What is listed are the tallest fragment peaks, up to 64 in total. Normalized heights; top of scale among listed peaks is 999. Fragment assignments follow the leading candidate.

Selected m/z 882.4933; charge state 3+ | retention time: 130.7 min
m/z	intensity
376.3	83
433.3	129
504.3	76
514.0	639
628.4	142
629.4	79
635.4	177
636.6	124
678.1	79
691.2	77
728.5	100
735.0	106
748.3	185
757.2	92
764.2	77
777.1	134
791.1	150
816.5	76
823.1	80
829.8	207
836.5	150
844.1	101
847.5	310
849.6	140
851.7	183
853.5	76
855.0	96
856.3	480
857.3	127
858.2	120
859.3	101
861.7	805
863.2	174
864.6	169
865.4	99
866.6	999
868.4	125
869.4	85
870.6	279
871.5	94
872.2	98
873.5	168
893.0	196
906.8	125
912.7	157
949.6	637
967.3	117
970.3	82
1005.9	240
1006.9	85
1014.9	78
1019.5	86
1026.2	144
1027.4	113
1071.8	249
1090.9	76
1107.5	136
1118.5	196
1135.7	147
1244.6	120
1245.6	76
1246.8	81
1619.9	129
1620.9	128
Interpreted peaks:
mz,ion
376.3,y1
433.3,y2
635.4,y4
748.3,y5
861.7,y6
1619.9,y12
868.4,y13++
514.0,b5++
836.5,b10++
893.0,b11++
949.6,b12++
1005.9,b13++
1107.5,b15++
1135.7,b16++
1620.9,y12 isotope
Match: (+229.16)-NK(+229.16)PLDPEMQC(+57.02)LLLSDGK(+229.16)
Assignment confidence: almost certain, 99%
Modifications: a TMT 6/10/11-plex tag on the N-terminus, a TMT 6/10/11-plex tag on K2, carbamidomethylation on C10 and a TMT 6/10/11-plex tag on K17; Chemical formula: C107[13C]12H200N25[15N]3O34S2; Theoretical neutral mass: 2644.4537 Da; Explained intensity: 35%; From protein: Glucose-6-phosphate exchanger SLC37A1 (SLC37A1, P57057); Protein positions: 280-296; Species: Homo sapiens; Observed mass: 2644.458 Da; Order not fixed by the main ion series: N1-L4, P6-C10, S14-D15

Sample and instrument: This sample is of Homo sapiens origin. Recorded for this sample: run type: fraction series; material: hiPSC-derived pancreatic endocrine cells and adult pancreatic islets (mixed in TMT pool); extract: basic pH reversed-phase peptide fraction. The proteins had been digested by trypsin. Acquisition: CID on Orbitrap Fusion. Fragments were measured at unit resolution, so match them within 0.5 m/z.